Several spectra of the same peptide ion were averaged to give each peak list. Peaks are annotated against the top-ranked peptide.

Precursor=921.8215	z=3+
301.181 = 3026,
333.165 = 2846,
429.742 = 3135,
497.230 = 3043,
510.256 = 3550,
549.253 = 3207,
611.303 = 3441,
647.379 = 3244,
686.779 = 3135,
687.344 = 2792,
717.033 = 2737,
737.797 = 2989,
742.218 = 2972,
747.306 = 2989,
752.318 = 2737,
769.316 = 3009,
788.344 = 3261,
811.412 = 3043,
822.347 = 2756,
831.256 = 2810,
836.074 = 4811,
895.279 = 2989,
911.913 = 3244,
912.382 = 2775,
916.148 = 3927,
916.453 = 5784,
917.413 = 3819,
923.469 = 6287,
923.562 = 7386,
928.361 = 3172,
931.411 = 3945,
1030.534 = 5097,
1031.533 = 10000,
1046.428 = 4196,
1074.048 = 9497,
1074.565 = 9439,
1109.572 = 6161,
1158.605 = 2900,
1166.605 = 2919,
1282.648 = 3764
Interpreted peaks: 916.15 -> parent-NH3³⁺, 916.45 -> b9, 1030.53 -> y18²⁺, 1074.05 -> b20²⁺, 1074.57 -> b20²⁺ iso1, 1109.57 -> y20²⁺
Match: TVMTLASPDSKPEDLNRPGHIFPLK
Match probability: 60%
Competing matches: other (40%)

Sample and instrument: Material from Zea mays was analysed. The fragmentation method was CID.